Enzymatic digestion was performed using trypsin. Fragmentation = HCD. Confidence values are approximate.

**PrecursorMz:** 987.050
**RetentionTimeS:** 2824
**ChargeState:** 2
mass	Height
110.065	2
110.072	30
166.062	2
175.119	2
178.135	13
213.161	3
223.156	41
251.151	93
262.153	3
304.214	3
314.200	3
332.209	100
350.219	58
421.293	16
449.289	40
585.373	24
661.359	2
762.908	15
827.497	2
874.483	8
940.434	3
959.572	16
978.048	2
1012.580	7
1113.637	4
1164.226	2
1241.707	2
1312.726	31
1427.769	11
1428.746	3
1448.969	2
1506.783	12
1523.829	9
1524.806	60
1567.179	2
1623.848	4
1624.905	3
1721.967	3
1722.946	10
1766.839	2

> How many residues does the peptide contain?
18 residues long.

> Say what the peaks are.
y1 = 175.119, y2 = 262.153, y5 = 585.373, y7 = 827.497, y9 = 1012.580, y10 = 1113.637, y12 = 1312.726, y13 = 1427.769, y14 = 1524.806, y14²⁺ = 762.908, y16 = 1722.946, b2 = 251.151, b3 = 350.219, b4 = 449.289, y14-H2O = 1506.783, b3-H2O = 332.209, a2 = 223.156, a4 = 421.293, prec-H2O²⁺ = 978.048, internal LV = 213.161, immonium H = 110.072

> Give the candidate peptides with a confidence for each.
- HLVVPN(+0.98)AQTGQLEPLLSR	confident

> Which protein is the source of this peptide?
Proline dehydrogenase 1, mitochondrial (PRODH, O43272), residues 330 to 347.

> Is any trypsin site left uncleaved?
None present.

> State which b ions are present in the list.
b2, b3 and b4.